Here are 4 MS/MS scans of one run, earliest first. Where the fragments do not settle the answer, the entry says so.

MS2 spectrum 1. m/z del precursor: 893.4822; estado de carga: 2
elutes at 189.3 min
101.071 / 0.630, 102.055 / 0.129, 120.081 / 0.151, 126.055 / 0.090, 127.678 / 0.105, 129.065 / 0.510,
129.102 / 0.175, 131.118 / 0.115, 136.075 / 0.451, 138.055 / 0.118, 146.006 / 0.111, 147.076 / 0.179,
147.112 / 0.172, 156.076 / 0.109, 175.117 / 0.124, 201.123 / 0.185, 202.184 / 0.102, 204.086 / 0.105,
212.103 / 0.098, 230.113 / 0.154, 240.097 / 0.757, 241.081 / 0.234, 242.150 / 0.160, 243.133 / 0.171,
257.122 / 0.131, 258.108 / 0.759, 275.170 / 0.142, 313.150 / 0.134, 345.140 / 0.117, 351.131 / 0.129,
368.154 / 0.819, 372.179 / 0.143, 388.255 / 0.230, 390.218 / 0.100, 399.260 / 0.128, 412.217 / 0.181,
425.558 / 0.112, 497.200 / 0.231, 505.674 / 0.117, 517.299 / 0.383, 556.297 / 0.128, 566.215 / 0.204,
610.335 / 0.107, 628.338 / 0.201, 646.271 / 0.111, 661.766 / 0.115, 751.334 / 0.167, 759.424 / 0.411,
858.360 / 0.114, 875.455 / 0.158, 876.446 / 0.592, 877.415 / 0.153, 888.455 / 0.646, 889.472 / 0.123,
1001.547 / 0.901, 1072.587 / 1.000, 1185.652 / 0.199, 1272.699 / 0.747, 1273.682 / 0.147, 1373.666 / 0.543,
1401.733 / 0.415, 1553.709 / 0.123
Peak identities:
mz,ion
147.112,y1 +K
1272.699,y11
1401.733,y12 +Q(+0.98)
129.102,y1-H2O
628.338,y11-NH3++
101.071,a1
102.055,immonium E
Peptide candidates: {"QKQQ(+0.98)EAALELEELKK": "55%", "LQQQLEERSRELQK picked at isotope +1": "15%"}
The fragments do not clearly separate these candidates.

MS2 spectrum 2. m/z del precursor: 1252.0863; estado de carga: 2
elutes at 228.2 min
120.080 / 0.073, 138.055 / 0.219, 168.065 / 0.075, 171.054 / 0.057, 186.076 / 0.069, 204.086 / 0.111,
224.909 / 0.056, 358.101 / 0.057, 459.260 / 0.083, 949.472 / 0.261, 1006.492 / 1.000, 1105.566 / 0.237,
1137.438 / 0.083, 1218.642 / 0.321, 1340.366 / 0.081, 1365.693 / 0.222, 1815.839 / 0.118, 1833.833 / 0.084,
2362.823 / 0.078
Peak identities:
mz,ion
459.260,y4
949.472,y8
1006.492,y9 +G
1105.566,y10 +V
1218.642,y11 +L
1365.693,y12 +F
1137.438,b10
120.080,immonium F
Peptide candidates: {"VTGDEWGDNYFLVGPYTEQGVR picked at isotope +1": "90%"}
Molecular formula: C113H160N28O37 | Species: Homo sapiens | Order taken from the database: V1-Y10, P15-E18, Q19-R22

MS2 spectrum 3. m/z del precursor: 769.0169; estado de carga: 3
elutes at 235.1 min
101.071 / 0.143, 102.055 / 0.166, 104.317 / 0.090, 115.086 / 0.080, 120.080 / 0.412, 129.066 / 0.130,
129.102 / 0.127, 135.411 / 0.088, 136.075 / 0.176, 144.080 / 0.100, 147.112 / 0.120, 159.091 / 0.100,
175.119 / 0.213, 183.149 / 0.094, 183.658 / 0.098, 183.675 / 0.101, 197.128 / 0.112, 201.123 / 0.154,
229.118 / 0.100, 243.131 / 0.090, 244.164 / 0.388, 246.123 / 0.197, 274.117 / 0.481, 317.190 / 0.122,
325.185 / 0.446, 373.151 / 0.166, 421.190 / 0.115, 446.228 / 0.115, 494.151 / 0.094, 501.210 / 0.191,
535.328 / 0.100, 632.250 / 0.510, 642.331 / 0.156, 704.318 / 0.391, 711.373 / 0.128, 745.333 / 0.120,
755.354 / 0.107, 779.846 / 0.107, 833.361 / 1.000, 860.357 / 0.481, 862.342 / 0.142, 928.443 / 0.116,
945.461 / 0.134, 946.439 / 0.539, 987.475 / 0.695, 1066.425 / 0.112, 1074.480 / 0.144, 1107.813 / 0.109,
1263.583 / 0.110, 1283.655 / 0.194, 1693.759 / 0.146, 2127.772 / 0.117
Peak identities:
mz,ion
175.119,y1 +R
317.190,y3 +AA
446.228,y4 +E
704.318,y6 +EE
833.361,y7 +E
946.439,y8 +L
1074.480,y9 +Q
373.151,b3 +(+42.01)-MAQ
501.210,b4 +Q
632.250,b5 +M
745.333,b6 +L
860.357,b7 +D
928.443,y8-H2O
101.071,immonium Q
102.055,immonium E
Peptide candidates: {"(+42.01)-MAQQMLDLEEQLEEEEAAR": "99%"}
Molecular formula: C94H153N25O38S2 | Error: +1.7 ppm | Species: Homo sapiens | Order taken from the database: M1-Q3, L8-E10

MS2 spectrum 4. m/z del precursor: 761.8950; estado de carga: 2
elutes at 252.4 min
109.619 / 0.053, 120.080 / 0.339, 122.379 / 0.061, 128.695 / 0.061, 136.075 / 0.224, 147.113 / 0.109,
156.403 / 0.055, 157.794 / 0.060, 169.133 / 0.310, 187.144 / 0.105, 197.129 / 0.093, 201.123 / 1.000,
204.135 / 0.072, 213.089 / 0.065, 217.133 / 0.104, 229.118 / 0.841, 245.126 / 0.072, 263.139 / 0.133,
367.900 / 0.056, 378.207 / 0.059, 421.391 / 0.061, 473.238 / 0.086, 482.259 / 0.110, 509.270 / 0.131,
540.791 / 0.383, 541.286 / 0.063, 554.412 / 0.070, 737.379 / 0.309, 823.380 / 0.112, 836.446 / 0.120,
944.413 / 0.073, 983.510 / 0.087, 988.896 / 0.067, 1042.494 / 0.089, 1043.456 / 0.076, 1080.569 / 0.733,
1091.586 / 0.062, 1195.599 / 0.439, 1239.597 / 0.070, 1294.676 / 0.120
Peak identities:
mz,ion
147.113,y1 +K
204.135,y2 +G
509.270,y5 +SFA
737.379,y7 +EV
836.446,y8 +V
983.510,y9 +F
1080.569,y10 +P
540.791,y10++
1195.599,y11 +D
1294.676,y12 +V
229.118,b2 +N(+0.98)L
201.123,a2
213.089,int(DP)
217.133,int(PF-CO)
245.126,int(PF)
473.238,int(PFVE)
120.080,immonium F
Peptide candidates: {"N(+0.98)LVDPFVEVSFAGK": "99%"}
Molecular formula: C71H107N15O22 | Error: +2.6 ppm | Order taken from the database: N1-L2, E8-V9, S10-A12

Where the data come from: Biological source: Homo sapiens. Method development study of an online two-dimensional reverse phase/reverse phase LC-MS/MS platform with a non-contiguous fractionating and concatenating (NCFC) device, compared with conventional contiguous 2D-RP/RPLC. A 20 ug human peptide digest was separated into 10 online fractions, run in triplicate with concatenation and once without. Conditions of this sample: fraction: 08. The protease here was trypsin. Peptide fragmentation: HCD.